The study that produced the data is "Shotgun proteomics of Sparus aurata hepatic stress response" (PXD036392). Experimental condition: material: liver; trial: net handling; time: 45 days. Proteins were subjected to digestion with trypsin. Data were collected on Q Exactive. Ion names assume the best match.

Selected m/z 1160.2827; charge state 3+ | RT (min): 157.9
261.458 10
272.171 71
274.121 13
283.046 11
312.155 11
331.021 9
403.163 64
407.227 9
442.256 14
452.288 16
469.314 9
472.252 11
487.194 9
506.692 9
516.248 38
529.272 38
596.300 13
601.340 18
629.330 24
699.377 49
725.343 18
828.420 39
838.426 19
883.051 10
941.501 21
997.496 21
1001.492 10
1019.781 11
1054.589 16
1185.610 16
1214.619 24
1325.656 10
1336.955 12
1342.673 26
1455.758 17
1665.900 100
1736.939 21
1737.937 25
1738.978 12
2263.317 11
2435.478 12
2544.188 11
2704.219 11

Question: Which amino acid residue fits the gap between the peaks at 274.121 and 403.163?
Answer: The distance between the peaks is 129.042, which fits the residue mass of glutamate (E), 129.043.

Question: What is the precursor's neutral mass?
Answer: The neutral mass is 3477.826 Da, from (m/z − 1.00728) × 3.

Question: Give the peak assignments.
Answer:
272.171 y2
274.121 b2
403.163 b3
452.288 internal PLLQ
472.252 y4
516.248 b4
529.272 y5
596.300 internal PEAAIN
601.340 a5
629.330 b5
699.377 y7
828.420 y8
941.501 y9
997.496 b9
1054.589 y10
1214.619 y11
1325.656 y12-NH3
1342.673 y12
1455.758 y13
1665.900 y15
1736.939 y16
1737.937 y16 isotope

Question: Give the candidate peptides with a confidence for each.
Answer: IC(+57.02)ELLPEAAINEIYLAPLLQC(+57.02)LIEGLGAEPR
Posterior probability: 99%

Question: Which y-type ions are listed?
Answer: y2, y4, y5, y7, y8, y9, y10, y11, y12, y13, y15 and y16.

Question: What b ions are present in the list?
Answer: b2, b3, b4, b5 and b9.

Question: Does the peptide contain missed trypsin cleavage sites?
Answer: No, none.

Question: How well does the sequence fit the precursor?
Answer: From the calculated m/z, 1160.2823, an error of +0.3 ppm follows.